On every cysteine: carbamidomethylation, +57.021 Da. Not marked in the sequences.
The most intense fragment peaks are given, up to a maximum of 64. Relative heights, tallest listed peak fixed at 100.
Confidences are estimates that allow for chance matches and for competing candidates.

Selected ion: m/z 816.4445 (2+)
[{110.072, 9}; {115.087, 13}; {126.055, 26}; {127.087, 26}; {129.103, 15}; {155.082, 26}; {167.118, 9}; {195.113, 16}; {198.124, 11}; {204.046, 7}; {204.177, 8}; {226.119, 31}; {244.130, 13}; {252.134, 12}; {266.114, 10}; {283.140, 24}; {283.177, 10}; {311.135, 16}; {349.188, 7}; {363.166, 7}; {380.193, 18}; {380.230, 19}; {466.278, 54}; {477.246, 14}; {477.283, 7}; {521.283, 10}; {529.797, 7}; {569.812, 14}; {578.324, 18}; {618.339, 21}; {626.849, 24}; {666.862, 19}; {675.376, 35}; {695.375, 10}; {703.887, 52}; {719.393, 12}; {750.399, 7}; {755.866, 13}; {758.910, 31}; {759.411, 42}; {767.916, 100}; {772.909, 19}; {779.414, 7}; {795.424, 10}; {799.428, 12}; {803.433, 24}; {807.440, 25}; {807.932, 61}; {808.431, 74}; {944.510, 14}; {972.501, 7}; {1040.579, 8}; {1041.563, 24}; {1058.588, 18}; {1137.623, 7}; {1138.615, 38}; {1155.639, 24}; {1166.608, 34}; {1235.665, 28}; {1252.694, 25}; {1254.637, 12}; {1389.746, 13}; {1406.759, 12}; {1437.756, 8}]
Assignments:
m/z 127.087: GP-CO internal
m/z 155.082: GP internal
m/z 167.118: PP-CO internal
m/z 195.113: PP internal
m/z 198.124: a2
m/z 226.119: b2
m/z 252.134: GPP internal
m/z 266.114: b3-NH3
m/z 283.140: b3
m/z 349.188: GPPP internal
m/z 363.166: b4-NH3
m/z 380.193: b4
m/z 466.278: y4
m/z 477.246: b5
m/z 521.283: y10-NH3++
m/z 529.797: y10++
m/z 569.812: y11-NH3++
m/z 578.324: y11++
m/z 618.339: y12-NH3++
m/z 626.849: y12++
m/z 666.862: y13-NH3++
m/z 675.376: y13++
m/z 695.375: y14-NH3++
m/z 703.887: y14++
m/z 719.393: y7-NH3
m/z 750.399: b8-H2O
m/z 758.910: b15++
m/z 759.411: b15++ iso1
m/z 767.916: y15++
m/z 807.440: prec-H2O++
m/z 807.932: prec-NH3++
m/z 808.431: prec-NH3++ iso1
m/z 944.510: y9-NH3
m/z 1041.563: y10-NH3
m/z 1058.588: y10
m/z 1138.615: y11-NH3
m/z 1155.639: y11
m/z 1166.608: b12
m/z 1235.665: y12-NH3
m/z 1252.694: y12
m/z 1389.746: y14-NH3
m/z 1406.759: y14
Call: PQGPPPPPQGGRPPRP (very high, 99%)
Elemental formula: C73H114N24O19 | Precursor mass error: +3.2 ppm | Matched intensity: 80% | Bond coverage: 8 of 15 | Species: Homo sapiens | Measured neutral mass: 1630.874 Da | Residues whose order the peaks leave open: P7-R12, P13-R15

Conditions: Organism(s): Homo sapiens. Sample conditions: material: stimulated saliva; extract: LysC and trypsin digest; method: nano-LC C18 reversed phase, Q Exactive HF, top12 DDA HCD. The peptide ions were fragmented by HCD.